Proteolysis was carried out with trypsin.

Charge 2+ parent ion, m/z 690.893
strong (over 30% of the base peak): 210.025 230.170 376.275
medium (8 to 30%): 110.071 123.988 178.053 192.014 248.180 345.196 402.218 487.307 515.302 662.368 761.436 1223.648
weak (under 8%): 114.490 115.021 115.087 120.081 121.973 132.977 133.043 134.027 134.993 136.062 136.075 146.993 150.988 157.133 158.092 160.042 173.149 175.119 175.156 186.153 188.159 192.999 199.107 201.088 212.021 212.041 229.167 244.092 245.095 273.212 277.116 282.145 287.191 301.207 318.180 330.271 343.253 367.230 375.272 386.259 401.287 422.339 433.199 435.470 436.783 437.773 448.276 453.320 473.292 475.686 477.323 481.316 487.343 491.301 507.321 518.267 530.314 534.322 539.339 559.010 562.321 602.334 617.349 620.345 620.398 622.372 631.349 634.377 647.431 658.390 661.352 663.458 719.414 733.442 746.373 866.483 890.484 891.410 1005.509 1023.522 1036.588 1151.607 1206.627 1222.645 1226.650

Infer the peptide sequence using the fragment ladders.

The neutral mass calculated from the precursor m/z 690.893 and charge 2+ is 1379.771 Da.

Starting from water plus a proton (19.018), the y series reads from the C-terminus:
y1 376.275: +357.257 = K(+229.16)
y2 491.301: +115.026 = D
y3 620.345: +129.044 = E
y4 719.414: +99.069 = V
y5 866.483: +147.069 = F
y7 1036.588: +170.105 = maybe A + V, or G + L/I; order not shown
What remains between the final y ion and the whole peptide (MH+)? 344.19 = D with the terminal +229.16

The b ladder begins at 1.007 (a proton) and is read from the N-terminus:
b1 345.196: +344.189 = D with the terminal +229.16
b2 402.218: +57.022 = G
b3 515.302: +113.084 = L/I
b4 662.368: +147.066 = F
b5 761.436: +99.068 = V
b6 890.484: +129.048 = E
b7 1005.509: +115.025 = D
Gap between the last b ion and the whole peptide (MH+, less water): 357.26 = K(+229.16)

Sequence matched: (+229.16)-DGIFVEDK(+229.16) (theoretical mass 1379.770 Da). These steps cannot tell L from I.

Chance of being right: 0.99
Interpreted peaks: immonium F (120.081), intact tag (230.170), internal GIF (318.180), b1 (345.196), y1 (376.275), b2 (402.218), y2-H2O (473.292), a3 (487.307), y2 (491.301), b3 (515.302), y3-H2O (602.334), y3 (620.345), a4 (634.377), b4 (662.368), y4 (719.414), a5 (733.442), b5 (761.436), y5 (866.483), b6 (890.484), b7 (1005.509), y7 (1036.588)